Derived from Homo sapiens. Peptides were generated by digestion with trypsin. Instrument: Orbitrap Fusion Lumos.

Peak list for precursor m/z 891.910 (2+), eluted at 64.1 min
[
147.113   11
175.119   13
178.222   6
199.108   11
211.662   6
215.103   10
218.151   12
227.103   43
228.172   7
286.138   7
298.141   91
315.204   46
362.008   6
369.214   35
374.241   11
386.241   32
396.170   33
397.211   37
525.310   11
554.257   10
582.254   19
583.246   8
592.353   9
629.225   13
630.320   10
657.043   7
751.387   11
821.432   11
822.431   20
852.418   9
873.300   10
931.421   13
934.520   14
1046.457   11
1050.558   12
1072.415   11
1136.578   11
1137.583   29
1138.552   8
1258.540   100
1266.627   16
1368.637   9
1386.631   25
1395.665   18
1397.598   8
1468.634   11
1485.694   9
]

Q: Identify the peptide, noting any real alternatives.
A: PEAVKPDDWDEDAPAK
Conf.: 0.99

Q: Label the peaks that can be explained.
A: 147.113 [y1]; 199.108 [a2]; 218.151 [y2]; 227.103 [b2]; 228.172 [int. VK]; 298.141 [b3]; 315.204 [y3]; 369.214 [y4-NH3]; 386.241 [y4]; 397.211 [b4]; 525.310 [b5]; 629.225 [int. PDDWD]; 630.320 [y6]; 852.418 [b8]; 931.421 [y8]; 1046.457 [y9]; 1258.540 [y11]; 1368.637 [y12-H2O]; 1386.631 [y12]; 1397.598 [b12]; 1468.634 [b13]; 1485.694 [y13]

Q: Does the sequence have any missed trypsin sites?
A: No, none.

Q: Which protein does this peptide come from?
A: Calnexin (CANX, P27824), residues 296 to 311.

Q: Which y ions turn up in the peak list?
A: y1, y2, y3, y4, y6, y8, y9, y11, y12 and y13.

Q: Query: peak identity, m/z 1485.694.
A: That peak, m/z 1485.694, is y13: the last 13 residues (VKPDDWDEDAPAK), charge 1+.